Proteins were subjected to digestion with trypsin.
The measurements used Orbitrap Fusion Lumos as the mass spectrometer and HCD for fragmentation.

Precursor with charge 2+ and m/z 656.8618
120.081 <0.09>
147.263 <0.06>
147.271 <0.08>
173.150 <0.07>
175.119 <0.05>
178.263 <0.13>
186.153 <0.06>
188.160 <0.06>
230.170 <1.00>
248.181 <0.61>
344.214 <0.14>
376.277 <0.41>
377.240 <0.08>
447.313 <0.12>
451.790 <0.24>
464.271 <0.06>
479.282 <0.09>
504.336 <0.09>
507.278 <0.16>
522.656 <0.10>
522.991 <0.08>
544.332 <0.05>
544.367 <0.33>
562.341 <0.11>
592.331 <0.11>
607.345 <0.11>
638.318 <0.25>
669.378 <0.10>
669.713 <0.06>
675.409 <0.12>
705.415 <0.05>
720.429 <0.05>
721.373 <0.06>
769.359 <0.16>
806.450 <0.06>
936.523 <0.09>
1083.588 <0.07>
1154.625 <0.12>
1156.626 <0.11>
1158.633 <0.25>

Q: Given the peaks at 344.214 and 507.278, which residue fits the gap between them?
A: Gap 163.064: tyrosine (Y), residue mass 163.063.

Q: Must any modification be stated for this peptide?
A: Yes. Modification(s): a TMT 6/10/11-plex tag on the N-terminus and a TMT 6/10/11-plex tag on K7.

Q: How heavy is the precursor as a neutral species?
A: That works out to 1311.709 Da: (m/z − 1.00728) × 2.

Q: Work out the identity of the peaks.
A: 376.277: y1 | 447.313: y2 | 544.367: y3 | 675.409: y4 | 806.450: y5 | 344.214: b1 | 507.278: b2 | 638.318: b3 | 769.359: b4 | 479.282: a2 | 230.170: whole tag

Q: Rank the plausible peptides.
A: (tmt)-NYMMPAK(tmt) - 99%
Probably mixed in: (tmt)-FSQIC(cam)AK(tmt), charge 2, m/z 656.38; its peaks: 464.271: b2 | 592.331: b3 | 607.345: y3 | 705.415: b4 | 720.429: y4